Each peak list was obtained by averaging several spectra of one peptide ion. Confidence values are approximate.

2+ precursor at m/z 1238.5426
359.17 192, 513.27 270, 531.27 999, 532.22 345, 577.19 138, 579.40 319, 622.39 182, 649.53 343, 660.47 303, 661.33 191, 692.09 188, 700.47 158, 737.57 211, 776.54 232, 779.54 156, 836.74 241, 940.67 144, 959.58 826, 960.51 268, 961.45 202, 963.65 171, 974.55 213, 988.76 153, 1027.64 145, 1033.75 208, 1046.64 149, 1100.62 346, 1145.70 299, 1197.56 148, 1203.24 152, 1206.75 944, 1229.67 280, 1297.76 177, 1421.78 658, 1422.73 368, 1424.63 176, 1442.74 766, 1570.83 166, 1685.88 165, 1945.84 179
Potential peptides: {"ADGDAM(ox)DVDKPSNVAGGEAEPGTEK": "99%"}
Theoretical neutral mass: 2475.0707 Da
Matched intensity: 42%
Annotation: {"b(4)": 359.17, "y(5)-18": 513.27, "y(5)": 531.27, "y(5) isotope": 532.22, "b(6)": 577.19, "y(6)": 660.47, "b(7)": 692.09, "y(10)": 974.55, "y(11)-18": 1027.64, "y(23)^2+": 1145.70, "y(24)^2+": 1203.24, "precursor-18^2+": 1229.67, "y(15)-18": 1424.63, "y(15)": 1442.74, "y(16)": 1570.83, "y(17)": 1685.88, "b(20)": 1945.84}

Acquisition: Sample: Zea mays. Fragmentation mode: HCD. Low-resolution MS/MS; allow 0.5 m/z on fragment masses.